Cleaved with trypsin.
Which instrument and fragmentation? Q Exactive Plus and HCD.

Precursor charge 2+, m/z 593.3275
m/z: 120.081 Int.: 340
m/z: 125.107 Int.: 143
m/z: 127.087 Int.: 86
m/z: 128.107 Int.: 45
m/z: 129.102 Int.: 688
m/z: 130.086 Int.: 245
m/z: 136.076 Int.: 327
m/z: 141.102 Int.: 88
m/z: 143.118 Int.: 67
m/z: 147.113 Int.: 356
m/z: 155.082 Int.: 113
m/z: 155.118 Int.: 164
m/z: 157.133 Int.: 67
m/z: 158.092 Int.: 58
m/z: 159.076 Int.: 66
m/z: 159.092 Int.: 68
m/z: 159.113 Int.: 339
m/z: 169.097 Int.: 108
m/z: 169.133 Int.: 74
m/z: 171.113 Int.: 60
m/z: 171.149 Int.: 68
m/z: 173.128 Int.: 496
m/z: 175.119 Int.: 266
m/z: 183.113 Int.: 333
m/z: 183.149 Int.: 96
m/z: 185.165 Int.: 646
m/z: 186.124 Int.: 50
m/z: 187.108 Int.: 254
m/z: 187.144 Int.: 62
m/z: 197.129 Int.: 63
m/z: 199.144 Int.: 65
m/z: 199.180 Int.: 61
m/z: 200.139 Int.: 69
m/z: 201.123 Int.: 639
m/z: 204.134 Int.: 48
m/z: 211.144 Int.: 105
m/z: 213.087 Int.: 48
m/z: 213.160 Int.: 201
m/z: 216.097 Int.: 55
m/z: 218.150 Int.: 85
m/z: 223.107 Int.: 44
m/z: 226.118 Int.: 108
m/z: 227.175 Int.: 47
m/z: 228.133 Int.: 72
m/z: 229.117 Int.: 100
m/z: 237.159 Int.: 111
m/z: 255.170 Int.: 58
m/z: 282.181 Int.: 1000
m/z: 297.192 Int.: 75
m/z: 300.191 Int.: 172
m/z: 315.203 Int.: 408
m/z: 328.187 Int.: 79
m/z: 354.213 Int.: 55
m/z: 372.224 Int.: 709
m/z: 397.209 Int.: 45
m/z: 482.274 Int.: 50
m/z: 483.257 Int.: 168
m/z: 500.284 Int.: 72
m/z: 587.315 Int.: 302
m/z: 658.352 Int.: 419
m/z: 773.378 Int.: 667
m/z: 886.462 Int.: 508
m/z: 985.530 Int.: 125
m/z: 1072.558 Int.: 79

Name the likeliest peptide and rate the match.
1) LSVLDASQGPAK	almost certain

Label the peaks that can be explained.
- 147.11: y1
- 218.15: y2
- 315.20: y3
- 372.22: y4
- 500.28: y5
- 587.32: y6
- 658.35: y7
- 773.38: y8
- 886.46: y9
- 985.53: y10
- 1072.56: y11
- 201.12: b2
- 300.19: b3
- 129.10: y1-H2O
- 130.09: y1-NH3
- 200.14: y2-H2O
- 297.19: y3-H2O
- 354.21: y4-H2O
- 483.26: y5-NH3
- 183.11: b2-H2O
- 282.18: b3-H2O
- 173.13: a2
- 127.09: GP-CO internal
- 141.10: PA-CO internal
- 155.08: GP internal
- 159.08: AS internal
- 159.11: SV-CO internal
- 169.10: PA internal
- 185.17: VL-CO internal
- 187.11: SV internal
- 213.16: VL internal
- 216.10: SQ internal
- 226.12: GPA internal
- 229.12: LD internal
- 328.19: VLD internal